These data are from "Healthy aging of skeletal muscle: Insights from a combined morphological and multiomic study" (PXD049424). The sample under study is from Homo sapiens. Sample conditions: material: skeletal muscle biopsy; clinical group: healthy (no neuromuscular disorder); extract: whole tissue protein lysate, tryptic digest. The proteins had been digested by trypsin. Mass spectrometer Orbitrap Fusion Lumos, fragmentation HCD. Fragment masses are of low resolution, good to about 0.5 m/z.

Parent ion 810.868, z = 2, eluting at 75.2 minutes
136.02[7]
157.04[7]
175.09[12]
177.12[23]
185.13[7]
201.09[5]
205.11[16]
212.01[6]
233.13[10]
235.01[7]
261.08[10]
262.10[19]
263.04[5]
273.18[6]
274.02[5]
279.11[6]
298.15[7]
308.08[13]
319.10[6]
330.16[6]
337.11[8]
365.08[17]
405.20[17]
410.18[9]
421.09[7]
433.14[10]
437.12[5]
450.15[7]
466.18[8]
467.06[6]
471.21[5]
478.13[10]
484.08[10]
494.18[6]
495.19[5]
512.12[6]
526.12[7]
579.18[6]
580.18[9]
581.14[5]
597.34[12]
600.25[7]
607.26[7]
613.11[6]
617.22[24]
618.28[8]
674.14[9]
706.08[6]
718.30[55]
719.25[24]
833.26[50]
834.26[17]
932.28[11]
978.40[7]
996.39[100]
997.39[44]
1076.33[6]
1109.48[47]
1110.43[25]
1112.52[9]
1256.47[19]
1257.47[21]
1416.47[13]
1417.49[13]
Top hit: GFGCFLYDTPDMVR
Assignment confidence: 0.99
Modifications: none | Monoisotopic mass: 1619.7112 Da | Cleavages seen: 10 of 13 | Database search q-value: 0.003 | Stretches of unproven order: G1-F2, P10-D11, M12-V13
Peak annotations:
175.09	y1
405.20	y3
617.22	y5
718.30	y6
833.26	y7
996.39	y8
1109.48	y9
1256.47	y10
1416.47	y12
205.11	b2
262.10	b3
365.08	b4
512.12	b5
157.04	y1-H2O
600.25	y5-NH3
978.40	y8-H2O
494.18	b5-H2O
607.26	b6-H2O
177.12	a2
337.11	a4
484.08	a5
597.34	a6
136.02	imm(Y)
618.28	y5 13C
719.25	y6 13C
834.26	y7 13C
997.39	y8 13C
1110.43	y9 13C
1417.49	y12 13C